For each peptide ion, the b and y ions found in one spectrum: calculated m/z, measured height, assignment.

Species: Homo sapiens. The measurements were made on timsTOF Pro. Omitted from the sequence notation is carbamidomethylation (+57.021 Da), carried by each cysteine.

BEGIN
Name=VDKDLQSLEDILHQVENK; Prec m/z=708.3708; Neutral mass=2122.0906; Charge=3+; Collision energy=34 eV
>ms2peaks
(261.156, 81) y2;
(390.198, 43) y3;
(434.238, 100) y7++;
(458.225, 31) b4;
(489.267, 21) y4;
(490.780, 41) y8++;
(571.309, 30) b5;
(572.280, 58) b10++;
(612.815, 45) y10++;
(617.325, 38) y5;
(699.367, 39) b6;
(712.873, 52) y12++;
(753.894, 33) b13++;
(754.384, 45) y6;
(776.902, 60) y13++;
(786.399, 35) b7;
(817.923, 49) b14++;
(833.444, 33) y14++;
(867.457, 5) b15++;
(867.468, 33) y7;
(890.957, 71) y15++;
(899.483, 50) b8;
(931.978, 39) b16++;
(955.005, 50) y16++;
(980.552, 49) y8;
(1012.518, 71) y17++;
(1028.526, 17) b9;
(1095.579, 29) y9;
(1143.553, 13) b10;
(1224.622, 23) y10;
(1256.637, 25) b11
END

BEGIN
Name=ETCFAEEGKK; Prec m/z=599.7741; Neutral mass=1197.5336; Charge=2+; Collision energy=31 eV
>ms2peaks
(275.208, 20) y2;
(332.229, 25) y3;
(391.128, 16) b3;
(461.272, 24) y4;
(538.197, 14) b4;
(590.314, 48) y5;
(609.234, 13) b5;
(661.352, 100) y6;
(738.276, 12) b6;
(808.420, 98) y7;
(968.451, 35) y8;
(1052.435, 9) b9;
(1069.498, 9) y9
END

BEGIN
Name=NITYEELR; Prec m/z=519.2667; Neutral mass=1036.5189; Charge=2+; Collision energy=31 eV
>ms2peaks
(288.203, 22) y2;
(417.246, 43) y3;
(546.288, 37) y4;
(709.352, 39) y5;
(810.399, 100) y6
END

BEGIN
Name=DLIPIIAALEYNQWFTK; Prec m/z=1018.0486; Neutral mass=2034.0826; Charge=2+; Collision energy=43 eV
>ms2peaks
(395.229, 71) y3;
(439.255, 57) b4;
(552.339, 46) b5;
(581.308, 75) y4;
(665.423, 100) b6;
(709.367, 39) y5;
(736.460, 93) b7;
(807.497, 61) b8;
(823.410, 60) y6;
(920.582, 39) b9;
(986.473, 56) y7;
(1115.516, 79) y8;
(1299.637, 33) y10;
(1370.674, 51) y11;
(1483.758, 25) y12
END

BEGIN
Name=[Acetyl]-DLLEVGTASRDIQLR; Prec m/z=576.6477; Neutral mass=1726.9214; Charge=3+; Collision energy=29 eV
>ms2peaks
(288.203, 47) y2;
(416.262, 100) y3;
(529.346, 54) y4;
(530.299, 48) y9++;
(608.344, 20) y11++;
(612.324, 30) b5;
(644.373, 39) y5;
(729.407, 28) y13++;
(800.474, 38) y6
END